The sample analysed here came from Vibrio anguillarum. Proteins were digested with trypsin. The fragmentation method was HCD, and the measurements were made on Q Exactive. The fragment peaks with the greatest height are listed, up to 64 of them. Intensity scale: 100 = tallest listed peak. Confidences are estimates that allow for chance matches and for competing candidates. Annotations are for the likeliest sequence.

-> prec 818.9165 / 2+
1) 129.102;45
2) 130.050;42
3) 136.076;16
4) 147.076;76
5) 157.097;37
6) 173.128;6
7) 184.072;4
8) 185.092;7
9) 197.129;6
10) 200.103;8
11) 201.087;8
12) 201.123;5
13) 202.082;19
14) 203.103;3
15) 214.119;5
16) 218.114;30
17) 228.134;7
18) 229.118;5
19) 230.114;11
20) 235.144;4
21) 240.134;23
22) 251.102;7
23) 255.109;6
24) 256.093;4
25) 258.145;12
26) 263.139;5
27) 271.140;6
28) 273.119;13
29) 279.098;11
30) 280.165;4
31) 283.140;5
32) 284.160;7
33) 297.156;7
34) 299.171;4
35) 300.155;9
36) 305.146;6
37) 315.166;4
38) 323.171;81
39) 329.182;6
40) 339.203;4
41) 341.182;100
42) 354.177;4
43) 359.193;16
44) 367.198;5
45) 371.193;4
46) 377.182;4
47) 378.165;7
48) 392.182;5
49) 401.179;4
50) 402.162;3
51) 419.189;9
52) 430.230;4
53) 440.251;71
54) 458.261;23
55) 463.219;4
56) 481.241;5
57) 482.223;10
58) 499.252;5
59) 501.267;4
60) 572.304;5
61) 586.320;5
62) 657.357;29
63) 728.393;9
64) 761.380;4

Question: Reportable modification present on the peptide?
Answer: Yes. Modification entry: carbamylation on the N-terminus.

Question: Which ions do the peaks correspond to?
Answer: 147.076 -> y1+ | 218.114 -> y2+ | 305.146 -> y3+ | 419.189 -> y4+ | 157.097 -> b1+ | 258.145 -> b2+ | 359.193 -> b3+ | 458.261 -> b4+ | 586.320 -> b5+ | 657.357 -> b6+ | 728.393 -> b7+ | 130.050 -> y1-NH3+ | 200.103 -> y2-H2O+ | 201.087 -> y2-NH3+ | 401.179 -> y4-H2O+ | 402.162 -> y4-NH3+ | 240.134 -> b2-H2O+ | 341.182 -> b3-H2O+ | 440.251 -> b4-H2O+ | 129.102 -> a1+ | 173.128 -> internal TV-CO | 184.072 -> internal NS-H2O | 185.092 -> internal TT-H2O | 201.123 -> internal TV | 202.082 -> internal NS | 203.103 -> internal TT | 214.119 -> internal VN | 228.134 -> internal VQ | 229.118 -> internal ID | 235.144 -> internal YV-CO | 251.102 -> internal DY-CO | 255.109 -> internal NSA-H2O | 263.139 -> internal YV | 271.140 -> internal QAA | 273.119 -> internal NSA | 279.098 -> internal DY | 299.171 -> internal VQA | 300.155 -> internal AID | 329.182 -> internal TVQ | 371.193 -> internal AAID | 377.182 -> internal YVN | 378.165 -> internal DYV | 392.182 -> internal IDY | 430.230 -> internal TTVQ | 463.219 -> internal AIDY | 136.076 -> imm(Y)

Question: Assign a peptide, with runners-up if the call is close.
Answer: [+43.0058]-ITTVQAAIDYVNSAQ, very likely

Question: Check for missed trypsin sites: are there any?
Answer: None were missed.